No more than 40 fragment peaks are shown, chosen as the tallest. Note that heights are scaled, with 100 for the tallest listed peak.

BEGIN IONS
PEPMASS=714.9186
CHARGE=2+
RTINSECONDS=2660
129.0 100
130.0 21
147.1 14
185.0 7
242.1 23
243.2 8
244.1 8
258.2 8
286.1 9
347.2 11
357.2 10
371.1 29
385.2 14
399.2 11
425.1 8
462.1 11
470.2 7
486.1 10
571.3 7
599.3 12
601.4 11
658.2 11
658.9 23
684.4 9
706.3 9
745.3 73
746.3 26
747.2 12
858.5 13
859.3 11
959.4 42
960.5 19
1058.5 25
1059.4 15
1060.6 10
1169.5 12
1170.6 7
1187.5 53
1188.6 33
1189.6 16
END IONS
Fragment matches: 147.1 -> y1 +K, 347.2 -> y3 +SI, 462.1 -> y4 +D, 745.3 -> y7 +PSV, 858.5 -> y8 +L, 959.4 -> y9 +T, 1058.5 -> y10 +V, 1187.5 -> y11 +E, 242.1 -> b2 +IK, 371.1 -> b3 +E, 470.2 -> b4 +V, 571.3 -> b5 +T, 684.4 -> b6 +L, 1169.5 -> b11, 129.0 -> y1-H2O, 746.3 -> y7 M+1, 960.5 -> y9 M+1, 1059.4 -> y10 M+1, 1188.6 -> y11 M+1
Candidate: IKEVTLPSVDSIK
Assignment confidence: near certain, 99%
Mods: none; Chemical formula: C64H113N15O21; Mass error: -0.6 ppm; Explained intensity: 69%; Bonds covered: 9 of 12

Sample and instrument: Sampled organism(s): Xenopus laevis. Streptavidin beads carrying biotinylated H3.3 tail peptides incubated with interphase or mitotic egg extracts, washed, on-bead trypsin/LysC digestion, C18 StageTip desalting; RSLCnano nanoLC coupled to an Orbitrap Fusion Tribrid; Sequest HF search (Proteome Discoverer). Conditions of this sample: material: egg extract; extract: biotinylated H3.3 N-terminal tail peptide pull-down, streptavidin beads. The protease used was trypsin. Tandem mass spectra were obtained by HCD. Low-resolution MS/MS; allow 0.5 m/z on fragment masses.